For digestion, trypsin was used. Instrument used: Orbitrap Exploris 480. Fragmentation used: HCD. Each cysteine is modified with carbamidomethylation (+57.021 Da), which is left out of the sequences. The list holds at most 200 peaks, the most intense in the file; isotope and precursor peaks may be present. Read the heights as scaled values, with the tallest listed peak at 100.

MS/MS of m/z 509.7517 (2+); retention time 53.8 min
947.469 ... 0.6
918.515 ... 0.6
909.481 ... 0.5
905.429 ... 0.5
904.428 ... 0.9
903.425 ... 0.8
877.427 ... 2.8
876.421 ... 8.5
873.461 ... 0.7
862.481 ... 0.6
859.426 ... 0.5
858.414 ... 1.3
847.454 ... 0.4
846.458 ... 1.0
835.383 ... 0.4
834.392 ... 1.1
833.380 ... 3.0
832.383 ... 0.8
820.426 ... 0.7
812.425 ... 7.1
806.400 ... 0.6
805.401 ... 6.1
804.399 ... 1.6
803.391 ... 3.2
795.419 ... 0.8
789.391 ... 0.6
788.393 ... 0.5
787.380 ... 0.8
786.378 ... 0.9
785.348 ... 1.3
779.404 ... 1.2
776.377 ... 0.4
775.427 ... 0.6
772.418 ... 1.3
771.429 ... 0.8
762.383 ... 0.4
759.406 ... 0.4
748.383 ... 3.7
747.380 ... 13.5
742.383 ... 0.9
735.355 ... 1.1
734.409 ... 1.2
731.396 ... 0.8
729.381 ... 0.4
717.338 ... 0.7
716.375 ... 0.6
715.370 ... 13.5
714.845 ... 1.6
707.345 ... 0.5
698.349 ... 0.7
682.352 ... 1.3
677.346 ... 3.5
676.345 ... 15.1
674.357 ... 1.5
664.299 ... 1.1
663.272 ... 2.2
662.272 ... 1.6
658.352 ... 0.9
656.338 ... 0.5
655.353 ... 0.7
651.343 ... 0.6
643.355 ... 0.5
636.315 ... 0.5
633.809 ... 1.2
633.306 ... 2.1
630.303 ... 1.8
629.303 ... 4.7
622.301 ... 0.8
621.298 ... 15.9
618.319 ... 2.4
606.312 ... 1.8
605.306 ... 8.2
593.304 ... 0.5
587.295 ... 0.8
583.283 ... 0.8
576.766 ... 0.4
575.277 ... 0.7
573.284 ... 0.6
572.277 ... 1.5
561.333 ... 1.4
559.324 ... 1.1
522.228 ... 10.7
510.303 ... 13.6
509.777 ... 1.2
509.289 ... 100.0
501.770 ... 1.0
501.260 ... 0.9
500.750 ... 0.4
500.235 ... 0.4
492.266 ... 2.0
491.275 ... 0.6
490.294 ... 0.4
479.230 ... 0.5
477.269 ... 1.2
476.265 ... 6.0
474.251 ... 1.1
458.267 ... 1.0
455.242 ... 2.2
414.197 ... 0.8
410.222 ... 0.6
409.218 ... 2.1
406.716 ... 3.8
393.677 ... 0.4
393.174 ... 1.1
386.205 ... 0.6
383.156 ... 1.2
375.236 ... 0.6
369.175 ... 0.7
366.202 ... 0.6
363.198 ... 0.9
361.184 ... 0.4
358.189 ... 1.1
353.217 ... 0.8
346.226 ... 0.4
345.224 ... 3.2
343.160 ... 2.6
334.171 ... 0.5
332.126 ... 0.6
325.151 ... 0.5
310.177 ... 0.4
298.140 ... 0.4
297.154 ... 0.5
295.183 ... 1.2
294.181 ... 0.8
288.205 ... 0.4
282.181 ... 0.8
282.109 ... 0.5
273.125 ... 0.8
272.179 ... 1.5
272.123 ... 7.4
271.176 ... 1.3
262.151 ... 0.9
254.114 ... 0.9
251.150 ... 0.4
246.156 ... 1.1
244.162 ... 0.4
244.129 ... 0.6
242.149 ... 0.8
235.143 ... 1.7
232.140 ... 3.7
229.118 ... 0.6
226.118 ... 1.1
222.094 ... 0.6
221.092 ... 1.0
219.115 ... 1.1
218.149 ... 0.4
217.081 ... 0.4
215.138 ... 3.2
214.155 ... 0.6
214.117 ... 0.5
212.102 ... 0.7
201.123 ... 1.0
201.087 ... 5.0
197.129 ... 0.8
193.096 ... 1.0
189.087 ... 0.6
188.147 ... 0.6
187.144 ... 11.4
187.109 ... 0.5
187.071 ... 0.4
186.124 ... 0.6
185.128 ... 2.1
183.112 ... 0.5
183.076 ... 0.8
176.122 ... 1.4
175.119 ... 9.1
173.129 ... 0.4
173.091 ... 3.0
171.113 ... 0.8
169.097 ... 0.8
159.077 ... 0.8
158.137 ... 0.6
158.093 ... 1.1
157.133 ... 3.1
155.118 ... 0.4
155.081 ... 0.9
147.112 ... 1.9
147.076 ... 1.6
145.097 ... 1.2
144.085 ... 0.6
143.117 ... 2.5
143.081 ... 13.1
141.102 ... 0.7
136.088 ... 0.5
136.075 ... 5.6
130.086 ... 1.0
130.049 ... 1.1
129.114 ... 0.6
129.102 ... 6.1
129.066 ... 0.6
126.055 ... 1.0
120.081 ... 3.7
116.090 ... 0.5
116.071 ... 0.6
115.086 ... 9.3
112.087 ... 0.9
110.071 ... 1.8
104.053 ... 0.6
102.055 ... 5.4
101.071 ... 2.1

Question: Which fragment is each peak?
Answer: 102.055 -> imm(E); 104.053 -> imm(M); 112.087 -> imm(R-17); 115.086 -> a2; 116.090 -> a2 M+1; 129.114 -> imm(R); 143.081 -> b2; 144.085 -> b2 M+1; 158.093 -> y1-17; 175.119 -> y1; 176.122 -> y1 M+1; 232.140 -> y2; 244.129 -> a3; 254.114 -> b3-18; 272.123 -> b3; 273.125 -> b3 M+1; 325.151 -> b4-18; 332.126 -> AEM internal; 343.160 -> b4; 345.224 -> y3; 346.226 -> y3 M+1; 386.205 -> a5; 414.197 -> b5; 476.265 -> y4; 477.269 -> y4 M+1; 500.750 -> parent-18^2+; 587.295 -> y5-18; 605.306 -> y5; 606.312 -> y5 M+1; 676.345 -> y6; 677.346 -> y6 M+1; 747.380 -> y7; 748.383 -> y7 M+1; 858.414 -> y8-18; 876.421 -> y8; 877.427 -> y8 M+1

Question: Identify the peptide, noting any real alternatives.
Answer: AAEAAEMLGR
Confidence: very strong, 99%
Apparently also in the isolation window: RSYDVPPPGGESLR, charge 3, m/z 510.59; its peaks: 375.236 -> y3; 522.228 -> b4; 618.319 -> y6; 621.298 -> b5; 715.370 -> y7; 812.425 -> y8; 909.481 -> y9